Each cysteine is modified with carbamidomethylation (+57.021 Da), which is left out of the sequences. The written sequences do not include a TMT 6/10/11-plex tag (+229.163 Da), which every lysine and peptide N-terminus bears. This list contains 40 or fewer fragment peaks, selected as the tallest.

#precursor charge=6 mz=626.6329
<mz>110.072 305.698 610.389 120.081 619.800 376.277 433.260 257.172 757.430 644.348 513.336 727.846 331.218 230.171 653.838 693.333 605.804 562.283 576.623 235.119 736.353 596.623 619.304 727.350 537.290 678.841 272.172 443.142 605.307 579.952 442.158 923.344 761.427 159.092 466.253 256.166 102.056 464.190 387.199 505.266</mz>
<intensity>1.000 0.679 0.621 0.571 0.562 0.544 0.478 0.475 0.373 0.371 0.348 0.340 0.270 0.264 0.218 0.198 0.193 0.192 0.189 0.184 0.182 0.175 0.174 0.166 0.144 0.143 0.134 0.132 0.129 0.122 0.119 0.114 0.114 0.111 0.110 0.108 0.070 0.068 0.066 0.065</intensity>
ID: TPSELHNDNFS(ph)LSTIAEGSHPNDDPSAPHK via the M+2 peak (25%); TPSELHNDN(deam)FSLS(ph)TIAEGSHPNDDPSAPHK via the M+1 peak (25%); TPSELHNDNFSLS(ph)TIAEGSHPNDDPSAPHK via the M+2 peak (15%); TPSELHNDNFSLSTIAEGS(ph)HPNDDPSAPHK via the M+2 peak (10%)
Precursor neutral mass: 3753.754 Da (M+2 peak)
Marked peaks, assuming the first: [(102.056, "imm. E"), (110.072, "imm. H"), (120.081, "imm. F"), (230.171, "cleaved tag"), (235.119, "int. HP"), (257.172, "y2^2+"), (305.698, "y3^2+"), (331.218, "b1"), (376.277, "y1"), (433.260, "y6^2+"), (442.158, "int. PNDD"), (464.190, "int. HPND"), (513.336, "y2"), (562.283, "b8^2+"), (596.623, "y15^3+"), (605.307, "y9^2+"), (605.804, "y9^2+ isotope"), (610.389, "y3"), (619.304, "b9^2+"), (619.800, "b9^2+ isotope"), (644.348, "b4"), (653.838, "y10^2+"), (727.350, "b11-98^2+"), (727.846, "b11-98^2+ isotope"), (757.430, "b5")]

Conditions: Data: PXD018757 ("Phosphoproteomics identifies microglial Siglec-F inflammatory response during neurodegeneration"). The sample originates from Mus musculus. Conditions of this sample: method: TMT labelled, phosphopeptide enrichment, LC-MS/MS. Protease: trypsin. MS/MS fragmentation: HCD.